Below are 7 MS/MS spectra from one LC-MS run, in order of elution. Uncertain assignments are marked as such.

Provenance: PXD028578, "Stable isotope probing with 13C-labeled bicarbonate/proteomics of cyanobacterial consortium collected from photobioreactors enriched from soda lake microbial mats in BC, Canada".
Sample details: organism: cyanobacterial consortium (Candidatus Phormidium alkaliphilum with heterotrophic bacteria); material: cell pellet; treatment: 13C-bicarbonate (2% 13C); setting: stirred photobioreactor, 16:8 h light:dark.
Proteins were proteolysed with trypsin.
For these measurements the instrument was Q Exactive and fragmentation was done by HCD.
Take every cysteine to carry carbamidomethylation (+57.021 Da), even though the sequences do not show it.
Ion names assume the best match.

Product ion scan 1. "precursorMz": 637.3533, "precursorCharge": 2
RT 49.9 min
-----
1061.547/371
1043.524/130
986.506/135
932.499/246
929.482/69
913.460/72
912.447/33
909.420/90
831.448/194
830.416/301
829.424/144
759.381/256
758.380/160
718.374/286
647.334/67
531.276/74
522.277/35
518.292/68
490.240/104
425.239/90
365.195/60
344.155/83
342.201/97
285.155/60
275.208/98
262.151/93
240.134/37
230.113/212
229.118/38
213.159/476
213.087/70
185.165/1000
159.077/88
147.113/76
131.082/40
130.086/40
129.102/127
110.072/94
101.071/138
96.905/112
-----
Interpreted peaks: -
Ranked matches: unknown

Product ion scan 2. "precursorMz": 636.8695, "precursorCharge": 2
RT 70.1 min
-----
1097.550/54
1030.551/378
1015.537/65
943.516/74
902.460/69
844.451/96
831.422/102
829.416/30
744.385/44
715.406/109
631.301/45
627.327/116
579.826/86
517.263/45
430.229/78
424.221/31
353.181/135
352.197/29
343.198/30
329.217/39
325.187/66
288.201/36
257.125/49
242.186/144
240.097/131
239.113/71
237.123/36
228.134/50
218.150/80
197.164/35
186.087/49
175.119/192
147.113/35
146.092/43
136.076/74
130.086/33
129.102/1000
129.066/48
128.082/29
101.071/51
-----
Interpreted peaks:
m/z 175.119: y1
m/z 288.201: y2
m/z 715.406: y6
m/z 844.451: y7
m/z 943.516: y8
m/z 1030.551: y9
m/z 579.826: y10++
m/z 242.186: b2
m/z 329.217: b3
m/z 101.071: Imm-Q
Ranked matches:
1) IKSVEGQELIR via the M+1 peak (99%)
Elemental formula: C55H98N16O18

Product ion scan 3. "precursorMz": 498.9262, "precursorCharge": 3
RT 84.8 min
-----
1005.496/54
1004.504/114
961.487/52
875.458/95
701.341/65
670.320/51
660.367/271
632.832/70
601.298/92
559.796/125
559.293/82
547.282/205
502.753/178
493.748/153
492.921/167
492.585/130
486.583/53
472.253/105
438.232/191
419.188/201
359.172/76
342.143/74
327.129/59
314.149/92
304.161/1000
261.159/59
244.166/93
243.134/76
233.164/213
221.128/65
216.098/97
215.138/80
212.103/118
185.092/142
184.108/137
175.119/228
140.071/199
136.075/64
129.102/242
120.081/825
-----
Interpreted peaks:
m/z 175.119: y1
m/z 632.832: y10++
m/z 875.458: b7
m/z 438.232: b7++
m/z 559.293: b9++
m/z 961.487: y8-H2O
m/z 212.103: b2-H2O
m/z 492.585: precursor-H2O+++
m/z 492.921: precursor-NH3+++
m/z 120.081: Imm-F
m/z 559.796: b9++ iso1
Ranked matches:
1) QTRERFGLEMAR via the M+1 peak (55%)

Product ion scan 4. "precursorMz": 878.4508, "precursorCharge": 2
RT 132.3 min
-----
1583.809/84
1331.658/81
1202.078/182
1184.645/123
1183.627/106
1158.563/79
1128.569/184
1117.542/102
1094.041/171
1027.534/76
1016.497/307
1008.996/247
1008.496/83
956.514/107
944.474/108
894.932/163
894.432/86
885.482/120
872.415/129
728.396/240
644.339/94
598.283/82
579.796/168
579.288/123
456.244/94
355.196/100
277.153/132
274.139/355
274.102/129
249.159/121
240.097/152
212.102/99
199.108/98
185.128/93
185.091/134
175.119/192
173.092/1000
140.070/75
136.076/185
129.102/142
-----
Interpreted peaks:
m/z 173.092: y2
m/z 274.139: y3
m/z 644.339: b6
m/z 885.482: b8
m/z 956.514: b9
m/z 1128.569: b11
m/z 1583.809: b16
m/z 355.196: internal PSGI
m/z 456.244: internal PSGIT
Ranked matches:
1) MKEAALQIAGDPSGITPG (90%)
Elemental formula: C75H126N20O26S
Specificity: one end was not made by the enzyme

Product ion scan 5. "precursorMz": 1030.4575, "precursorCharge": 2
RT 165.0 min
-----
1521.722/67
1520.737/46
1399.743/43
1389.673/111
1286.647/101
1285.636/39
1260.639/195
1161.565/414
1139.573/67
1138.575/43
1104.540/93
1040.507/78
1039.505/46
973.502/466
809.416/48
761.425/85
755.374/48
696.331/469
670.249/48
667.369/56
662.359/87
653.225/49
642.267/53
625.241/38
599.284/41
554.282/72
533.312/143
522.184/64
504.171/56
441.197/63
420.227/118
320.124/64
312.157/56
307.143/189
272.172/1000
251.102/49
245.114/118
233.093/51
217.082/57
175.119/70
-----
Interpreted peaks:
m/z 307.143: y2
m/z 420.227: y3
m/z 533.312: y4
m/z 662.359: y5
m/z 761.425: y6
m/z 973.502: y8
m/z 1104.540: y9
m/z 1161.565: y10
m/z 1260.639: y11
m/z 1389.673: y12
m/z 251.102: b2
m/z 670.249: b6
m/z 233.093: b2-H2O
m/z 320.124: b3-H2O
m/z 522.184: b5-NH3
m/z 653.225: b6-NH3
m/z 312.157: internal PDV
m/z 441.197: internal PDVE
m/z 554.282: internal PDVEL
m/z 667.369: internal PDVELL
Ranked matches:
1) YSSSNMEVGMPDVELLCK via the M+1 peak (75%)
2) YSSSN[+0.9840]MEVGMPDVELLCK (15%)

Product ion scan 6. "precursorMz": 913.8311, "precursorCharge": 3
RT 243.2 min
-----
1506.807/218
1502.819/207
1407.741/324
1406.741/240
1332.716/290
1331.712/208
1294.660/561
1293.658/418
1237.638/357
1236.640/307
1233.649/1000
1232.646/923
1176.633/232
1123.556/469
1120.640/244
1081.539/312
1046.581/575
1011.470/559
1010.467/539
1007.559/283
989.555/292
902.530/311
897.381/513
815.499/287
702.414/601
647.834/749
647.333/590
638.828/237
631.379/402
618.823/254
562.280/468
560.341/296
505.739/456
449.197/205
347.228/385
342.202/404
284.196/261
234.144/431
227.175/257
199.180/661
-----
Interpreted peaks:
m/z 234.144: y2
m/z 347.228: y3
m/z 560.341: y5
m/z 631.379: y6
m/z 702.414: y7
m/z 815.499: y8
m/z 902.530: y9
m/z 989.555: y10
m/z 1046.581: y11
m/z 1232.646: y13
m/z 1331.712: y14
m/z 897.381: b8
m/z 449.197: b8++
m/z 1010.467: b9
m/z 505.739: b9++
m/z 1123.556: b10
m/z 562.280: b10++
m/z 1236.640: b11
m/z 618.823: b11++
m/z 1293.658: b12
m/z 647.333: b12++
m/z 1406.741: b13
m/z 199.180: internal IL-CO
m/z 227.175: internal IL
m/z 284.196: internal LLG
m/z 647.834: b12++ iso1
m/z 1011.470: b9 iso1
m/z 1233.649: y13 iso1
m/z 1237.638: b11 iso1
m/z 1294.660: b12 iso1
m/z 1332.716: y14 iso1
m/z 1407.741: b13 iso1
Ranked matches:
1) HNMVGTEQILLGLVGEGSSIAANVLSK via the M+2 peak (99%)
Elemental formula: C118H201N33O39S

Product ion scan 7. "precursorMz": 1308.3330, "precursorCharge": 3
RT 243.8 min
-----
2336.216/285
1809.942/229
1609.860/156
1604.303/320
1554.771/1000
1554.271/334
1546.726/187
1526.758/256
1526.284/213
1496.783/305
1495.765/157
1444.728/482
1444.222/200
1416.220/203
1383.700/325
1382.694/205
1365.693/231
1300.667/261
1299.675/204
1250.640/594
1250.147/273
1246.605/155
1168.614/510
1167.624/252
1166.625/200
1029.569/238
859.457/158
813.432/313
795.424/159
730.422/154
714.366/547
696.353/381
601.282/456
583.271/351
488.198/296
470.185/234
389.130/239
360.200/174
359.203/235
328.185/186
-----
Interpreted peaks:
m/z 360.200: y3
m/z 730.422: y7
m/z 859.457: y8
m/z 1029.569: y10
m/z 1166.625: y11
m/z 1382.694: y13
m/z 1495.765: y14
m/z 2336.216: y22
m/z 1168.614: y22++
m/z 1250.147: y23++
m/z 1299.675: y24++
m/z 1365.693: y13-NH3
m/z 328.185: internal DVL
m/z 1167.624: y11 iso1
m/z 1250.640: y23++ iso1
m/z 1383.700: y13 iso1
Ranked matches:
1) SGDDVLLVGYGTM[+15.9949]VYPAMQ[+0.9840]VAEILSEHGIEATVVNAR via the M+1 peak (85%)
Elemental formula: C171H273N43O58S2